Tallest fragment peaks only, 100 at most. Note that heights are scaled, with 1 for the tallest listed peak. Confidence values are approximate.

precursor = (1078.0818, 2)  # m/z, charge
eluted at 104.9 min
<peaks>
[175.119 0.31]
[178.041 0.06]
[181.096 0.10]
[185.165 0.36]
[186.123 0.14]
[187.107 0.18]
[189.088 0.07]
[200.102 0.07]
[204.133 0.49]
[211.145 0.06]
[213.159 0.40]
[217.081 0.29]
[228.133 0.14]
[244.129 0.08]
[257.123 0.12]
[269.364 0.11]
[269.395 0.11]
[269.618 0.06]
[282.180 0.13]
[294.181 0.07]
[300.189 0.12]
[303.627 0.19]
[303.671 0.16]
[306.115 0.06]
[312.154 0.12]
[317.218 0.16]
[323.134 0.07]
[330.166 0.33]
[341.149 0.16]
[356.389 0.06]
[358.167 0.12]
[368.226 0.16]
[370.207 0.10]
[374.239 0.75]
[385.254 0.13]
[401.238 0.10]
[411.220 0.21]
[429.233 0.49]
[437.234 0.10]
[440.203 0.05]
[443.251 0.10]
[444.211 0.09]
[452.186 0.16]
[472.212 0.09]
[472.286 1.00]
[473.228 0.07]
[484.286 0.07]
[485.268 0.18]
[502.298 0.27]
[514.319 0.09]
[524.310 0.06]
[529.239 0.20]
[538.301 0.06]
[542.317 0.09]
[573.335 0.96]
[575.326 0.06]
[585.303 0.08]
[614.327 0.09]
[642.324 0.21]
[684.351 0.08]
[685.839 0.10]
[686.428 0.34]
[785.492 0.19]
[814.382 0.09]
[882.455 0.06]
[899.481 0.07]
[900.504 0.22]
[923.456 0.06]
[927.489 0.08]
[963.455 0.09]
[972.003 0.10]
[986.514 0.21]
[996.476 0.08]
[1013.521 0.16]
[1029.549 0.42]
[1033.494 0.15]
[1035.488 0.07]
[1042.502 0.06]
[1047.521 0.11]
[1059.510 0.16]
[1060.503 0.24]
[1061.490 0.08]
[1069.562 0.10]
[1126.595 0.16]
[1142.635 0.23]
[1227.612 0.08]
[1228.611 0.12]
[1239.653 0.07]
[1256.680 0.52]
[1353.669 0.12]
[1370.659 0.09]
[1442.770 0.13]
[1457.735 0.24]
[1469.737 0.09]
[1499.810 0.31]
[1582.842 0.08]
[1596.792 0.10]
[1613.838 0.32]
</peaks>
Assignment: VISELNGK[Carboxymethyl]NIEDVIAQGIGK
Chance of being right: 75%
Lower-ranked matches: none of these, probability 25%
Measured neutral mass: 2154.149 Da
Fragment assignments:
185.165	a2
186.123	y2-H2O
187.107	y2-NH3
189.088	int. SE-CO
200.102	int. AQ
204.133	y2
213.159	b2
217.081	int. SE
228.133	int. LN
244.129	int. GK[Carboxymethyl]
257.123	int. AQG
282.180	b3-H2O
300.189	b3
312.154	int. ISE-H2O
317.218	y3
330.166	int. ISE
370.207	int. IAQG
374.239	y4
401.238	a4
411.220	b4-H2O
429.233	b4
443.251	int. ISEL
444.211	int. SELN
472.212	int. NGK[Carboxymethyl]N
485.268	y5-NH3
502.298	y5
514.319	a5
524.310	b5-H2O
542.317	b5
573.335	y6
685.839	b12 2+
686.428	y7
785.492	y8
882.455	b8-NH3
899.481	b8
900.504	y9
972.003	y18 2+
1013.521	b9
1029.549	y10
1069.562	precursor-NH3 2+
1126.595	b10
1142.635	y11
1239.653	y12-NH3
1256.680	y12
1353.669	b12-NH3
1370.659	b12
1442.770	y13
1469.737	b13
1499.810	y14
1582.842	b14
1596.792	y15-NH3
1613.838	y15

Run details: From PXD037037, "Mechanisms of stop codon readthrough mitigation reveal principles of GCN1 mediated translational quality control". The study's record names Caenorhabditis elegans and Homo sapiens. The digestion used trypsin. Precursors were fragmented using HCD; instrument: Q Exactive HF.